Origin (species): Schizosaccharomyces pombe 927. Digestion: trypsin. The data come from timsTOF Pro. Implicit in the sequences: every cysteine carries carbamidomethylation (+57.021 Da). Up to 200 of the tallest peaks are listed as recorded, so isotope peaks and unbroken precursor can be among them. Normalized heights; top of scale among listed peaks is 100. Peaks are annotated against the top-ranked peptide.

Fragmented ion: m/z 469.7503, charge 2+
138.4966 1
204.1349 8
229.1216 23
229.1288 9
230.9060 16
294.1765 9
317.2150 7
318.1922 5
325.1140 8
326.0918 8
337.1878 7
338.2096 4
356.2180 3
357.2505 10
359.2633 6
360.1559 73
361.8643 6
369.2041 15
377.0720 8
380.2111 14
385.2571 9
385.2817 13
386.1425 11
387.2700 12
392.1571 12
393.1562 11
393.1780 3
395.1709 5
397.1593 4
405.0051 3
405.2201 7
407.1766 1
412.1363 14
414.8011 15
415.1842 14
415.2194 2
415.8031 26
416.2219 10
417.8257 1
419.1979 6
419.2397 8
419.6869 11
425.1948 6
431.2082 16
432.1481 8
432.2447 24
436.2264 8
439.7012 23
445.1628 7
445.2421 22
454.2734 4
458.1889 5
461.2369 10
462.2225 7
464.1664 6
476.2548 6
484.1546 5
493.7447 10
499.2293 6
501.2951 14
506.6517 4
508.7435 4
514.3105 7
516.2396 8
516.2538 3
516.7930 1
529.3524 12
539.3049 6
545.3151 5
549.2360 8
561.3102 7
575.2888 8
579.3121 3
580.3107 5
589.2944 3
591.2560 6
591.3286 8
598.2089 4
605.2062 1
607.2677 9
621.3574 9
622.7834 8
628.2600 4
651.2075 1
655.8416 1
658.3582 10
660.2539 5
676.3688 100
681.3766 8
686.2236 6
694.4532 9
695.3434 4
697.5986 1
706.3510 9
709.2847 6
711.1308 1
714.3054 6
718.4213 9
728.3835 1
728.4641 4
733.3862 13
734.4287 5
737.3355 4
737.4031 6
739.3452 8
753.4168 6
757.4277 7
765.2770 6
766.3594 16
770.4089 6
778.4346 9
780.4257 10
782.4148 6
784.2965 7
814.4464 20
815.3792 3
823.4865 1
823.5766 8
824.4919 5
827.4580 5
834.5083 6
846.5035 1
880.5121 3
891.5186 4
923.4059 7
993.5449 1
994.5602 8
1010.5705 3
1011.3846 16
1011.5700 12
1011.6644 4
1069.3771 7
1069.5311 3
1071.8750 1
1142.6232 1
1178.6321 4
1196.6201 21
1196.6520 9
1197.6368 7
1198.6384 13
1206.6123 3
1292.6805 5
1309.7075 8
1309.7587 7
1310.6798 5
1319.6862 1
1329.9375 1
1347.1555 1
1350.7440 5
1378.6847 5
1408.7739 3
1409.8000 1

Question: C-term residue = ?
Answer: K (lysine).

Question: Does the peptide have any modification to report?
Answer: Nope.

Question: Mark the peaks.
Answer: y2 (204.1349), y3 (317.2150), y4-NH3 (415.2194), y4 (432.2447), precursor-NH3^2+ (461.2369), y5-H2O (561.3102), y5 (579.3121), y6-H2O (658.3582), y6 (676.3688), y7-H2O (757.4277)

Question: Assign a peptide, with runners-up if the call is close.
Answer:
* YVPFDIGK [98%]